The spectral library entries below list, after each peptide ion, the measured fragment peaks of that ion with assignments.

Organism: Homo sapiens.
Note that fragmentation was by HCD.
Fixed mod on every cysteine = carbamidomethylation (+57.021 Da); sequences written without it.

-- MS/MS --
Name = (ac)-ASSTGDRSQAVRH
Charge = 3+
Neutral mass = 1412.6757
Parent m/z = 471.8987
#1 102.05;19
#2 110.07;49 Imm-H
#3 114.05;240 b1
#4 129.07;55
#5 147.08;134 int SS-CO
#6 156.08;103 y1
#7 157.06;30 int SS-H2O
#8 161.09;25
#9 171.08;18
#10 175.07;74 int SS
#11 183.08;87 b2-H2O
#12 199.89;17
#13 201.09;137 b2
#14 242.11;48
#15 252.10;48
#16 258.11;32
#17 270.11;97 b3-H2O
#18 292.04;34
#19 294.04;19
#20 295.60;17
#21 358.71;16
#22 370.19;32
#23 376.19;54 y10³⁺
#24 393.20;98
#25 411.24;19 y3
#26 422.21;87
#27 427.24;94 y7²⁺
#28 435.73;24
#29 444.73;183
#30 446.73;17
#31 449.91;17
#32 453.88;35
#33 460.22;17
#34 465.90;59 parent-H2O³⁺
#35 482.28;49 y4
#36 484.75;55 y8²⁺
#37 486.25;20
#38 486.75;21
#39 495.26;260
#40 500.25;19
#41 504.76;35
#42 513.26;690 y9²⁺
#43 529.77;26
#44 538.77;235
#45 554.79;36 y10-H2O²⁺
#46 555.28;53 y10-NH3²⁺
#47 563.79;1000 y10²⁺
#48 568.78;40
#49 573.29;73
#50 582.29;308
#51 589.29;113
#52 598.30;53 y11-H2O²⁺
#53 598.80;77 y11-NH3²⁺
#54 599.29;19
#55 607.30;714 y11²⁺
#56 610.35;21 y5
#57 612.30;26
#58 624.30;23
#59 632.81;130
#60 641.82;63 y12-H2O²⁺
#61 642.31;87 y12-H2O²⁺ M+1
#62 650.82;765 y12²⁺
#63 655.81;37
#64 697.38;41 y6
Confidence: very high

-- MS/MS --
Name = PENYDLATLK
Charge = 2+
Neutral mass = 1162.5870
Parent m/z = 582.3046
#1 117.24;58
#2 120.08;78
#3 122.76;69
#4 122.89;68
#5 129.10;157 y1-H2O
#6 130.09;157 y1-NH3
#7 136.08;125 Imm-Y
#8 140.07;177
#9 140.28;60
#10 147.11;204 y1
#11 153.10;140
#12 153.58;73
#13 168.07;109
#14 170.05;79
#15 173.19;85
#16 175.12;170
#17 185.09;152
#18 197.55;83
#19 199.11;1000 a2
#20 201.11;111
#21 203.10;851
#22 227.09;95
#23 227.10;731 b2
#24 231.10;101
#25 260.20;151 y2
#26 278.12;137
#27 284.01;131
#28 315.04;516
#29 322.19;105 y6-NH3²⁺
#30 341.15;417 b3
#31 361.25;240 y3
#32 393.23;169
#33 427.15;109
#34 432.28;98 y4
#35 459.11;97
#36 476.22;154
#37 498.52;141
#38 498.86;146
#39 504.53;221
#40 504.86;738
#41 505.20;475
#42 511.70;175
#43 519.70;146
#44 520.21;351
#45 541.87;168
#46 545.37;479 y5
#47 551.70;107
#48 559.68;114
#49 573.80;122 parent-NH3²⁺
#50 619.24;120 b5
#51 660.30;137
#52 660.40;173 y6
#53 708.26;376
#54 733.29;153
#55 747.28;147
#56 747.78;472
#57 756.78;875
#58 851.85;133
#59 937.51;989 y8
#60 1066.55;814 y9
Confidence: very high